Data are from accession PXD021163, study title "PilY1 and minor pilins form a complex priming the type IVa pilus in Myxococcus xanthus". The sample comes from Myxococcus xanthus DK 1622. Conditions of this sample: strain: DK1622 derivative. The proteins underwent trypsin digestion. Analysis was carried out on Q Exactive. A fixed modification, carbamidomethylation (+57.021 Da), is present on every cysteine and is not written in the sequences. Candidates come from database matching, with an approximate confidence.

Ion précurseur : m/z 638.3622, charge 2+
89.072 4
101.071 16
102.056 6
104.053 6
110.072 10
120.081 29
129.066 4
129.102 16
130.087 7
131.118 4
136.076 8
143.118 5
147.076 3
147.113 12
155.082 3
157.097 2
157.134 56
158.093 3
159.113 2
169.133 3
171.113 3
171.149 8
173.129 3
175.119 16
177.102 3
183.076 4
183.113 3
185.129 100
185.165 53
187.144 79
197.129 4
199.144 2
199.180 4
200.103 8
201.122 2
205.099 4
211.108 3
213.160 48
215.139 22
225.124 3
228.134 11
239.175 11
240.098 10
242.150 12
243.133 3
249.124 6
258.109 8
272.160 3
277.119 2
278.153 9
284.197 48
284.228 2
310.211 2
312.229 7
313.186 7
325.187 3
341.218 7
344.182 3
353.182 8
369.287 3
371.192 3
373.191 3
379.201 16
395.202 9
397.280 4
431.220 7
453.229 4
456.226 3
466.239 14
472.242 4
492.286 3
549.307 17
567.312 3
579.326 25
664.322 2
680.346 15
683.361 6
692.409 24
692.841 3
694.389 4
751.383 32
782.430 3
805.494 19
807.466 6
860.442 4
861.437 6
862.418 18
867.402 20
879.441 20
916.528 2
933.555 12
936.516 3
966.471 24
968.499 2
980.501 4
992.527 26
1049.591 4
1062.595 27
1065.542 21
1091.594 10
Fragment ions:
  147.113 y1
  278.153 y2
  379.201 y3
  492.286 y4
  549.307 y5
  680.346 y6
  751.383 y7
  879.441 y8
  992.527 y9
  1091.594 y10
  185.129 b2
  284.197 b3
  397.280 b4
  129.102 y1-H2O
  130.087 y1-NH3
  861.437 y8-H2O
  862.418 y8-NH3
  431.220 y8-H2O 2+
  157.134 a2
  369.287 a4
  272.160 internal-GLT
  313.186 internal-LQA
  341.218 internal-VLQ
  373.191 internal-AMGL
  101.071 imm Q
  104.053 imm M
Proposed peptides:
  ALVLQAMGLTMK [very high]
Formula: C56H102N14O15S2; Calculated mass: 1274.7091 Da; Precursor error: +0.6 ppm; Bond coverage: 10 of 11; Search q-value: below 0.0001; Protein: Tetratricopeptide repeat protein (MXAN_0945, Q1DDR7); Location: 161-172; Species: Myxococcus xanthus; Precursor neutral mass: 1274.710 Da; Order not shown by the fragments: A1-L2
Likely co-fragmented peptide: TIEQLILAGYR, charge 2, m/z 638.87; its peaks: y1 175.119, b2 215.139, b3 344.182, y3 395.202, y4 466.239, b4 472.242, y5 579.326, y6 692.409, y7 805.494, y8 933.555, y9 1062.595